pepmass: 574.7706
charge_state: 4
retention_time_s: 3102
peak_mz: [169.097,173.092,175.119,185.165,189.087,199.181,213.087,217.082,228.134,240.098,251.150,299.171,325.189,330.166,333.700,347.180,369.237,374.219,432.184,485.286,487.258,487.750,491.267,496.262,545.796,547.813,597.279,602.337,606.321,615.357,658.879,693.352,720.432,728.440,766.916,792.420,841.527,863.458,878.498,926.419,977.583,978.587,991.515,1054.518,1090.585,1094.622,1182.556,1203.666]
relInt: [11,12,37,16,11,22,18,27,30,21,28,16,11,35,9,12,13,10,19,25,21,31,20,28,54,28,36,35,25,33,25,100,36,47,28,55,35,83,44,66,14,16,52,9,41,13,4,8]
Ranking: {"LHSWASGPDYQKPTMGSMFR": "90%"}
PTMs: none
Intensity explained: 13%
Cleavages seen: 5 of 19
Protein's organism: Mus musculus
Measured neutral mass: 2295.053 Da
Order taken from the database: L1-H2, S3-Q11, P13-M15, G16-F19
Assignments:
175.119: y1+
597.279: y5+
926.419: y8+
1054.518: y9+
251.150: b2+
Likely interfering peptide: KKPAGPSVSELIVQAVSSSKER, charge 4, m/z 575.08; its peaks: y5+ 606.321, y6+ 693.352, y7+ 792.420, y8+ 863.458, y9+ 991.515, y10+ 1090.585, b11+ 1094.622, y11+ 1203.666

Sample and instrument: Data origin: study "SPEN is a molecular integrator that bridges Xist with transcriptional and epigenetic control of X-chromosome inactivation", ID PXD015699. The material is from Mus musculus. Proteins were cut into peptides with trypsin. The instrument was Q Exactive HF-X, and the fragmentation method was HCD.